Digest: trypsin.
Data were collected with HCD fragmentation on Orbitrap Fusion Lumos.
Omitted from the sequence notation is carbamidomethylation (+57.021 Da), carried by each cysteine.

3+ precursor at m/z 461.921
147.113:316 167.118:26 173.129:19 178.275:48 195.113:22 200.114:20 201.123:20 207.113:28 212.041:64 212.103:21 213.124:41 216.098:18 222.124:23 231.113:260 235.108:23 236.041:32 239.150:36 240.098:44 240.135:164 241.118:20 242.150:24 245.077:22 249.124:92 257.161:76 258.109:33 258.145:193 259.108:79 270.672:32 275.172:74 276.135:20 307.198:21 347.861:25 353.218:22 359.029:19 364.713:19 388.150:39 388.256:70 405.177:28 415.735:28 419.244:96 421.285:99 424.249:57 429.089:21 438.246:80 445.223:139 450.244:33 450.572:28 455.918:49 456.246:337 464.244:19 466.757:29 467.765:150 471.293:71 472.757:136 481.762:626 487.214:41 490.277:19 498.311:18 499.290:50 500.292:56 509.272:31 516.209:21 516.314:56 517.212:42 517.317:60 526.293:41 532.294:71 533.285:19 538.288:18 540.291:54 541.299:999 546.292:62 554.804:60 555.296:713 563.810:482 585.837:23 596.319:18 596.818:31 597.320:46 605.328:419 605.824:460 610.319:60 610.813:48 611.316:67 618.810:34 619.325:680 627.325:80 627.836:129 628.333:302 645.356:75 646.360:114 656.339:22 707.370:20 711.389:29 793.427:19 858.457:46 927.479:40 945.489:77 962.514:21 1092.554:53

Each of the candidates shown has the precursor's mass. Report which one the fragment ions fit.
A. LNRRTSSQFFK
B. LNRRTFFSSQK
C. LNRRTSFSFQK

Option C.

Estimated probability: 99%
Marked peaks:
555.296  b9^2+
619.325  b10^2+
481.762  b8^2+
456.246  parent-NH3^3+
147.113  y1
258.145  y2-NH3
472.757  b8-H2O^2+
627.325  y10-NH3^2+
438.246  b7^2+
945.489  b8-NH3
257.161  y2-H2O
275.172  y2
611.316  b10-NH3^2+ M+1
546.292  b9-H2O^2+
610.319  b10-H2O^2+
1092.554  b9-NH3
455.918  parent-H2O^3+
610.813  b10-NH3^2+
858.457  b7-NH3
270.672  b4^2+
509.272  y4
711.389  b6-NH3
656.339  y5
962.514  b8
364.713  b6^2+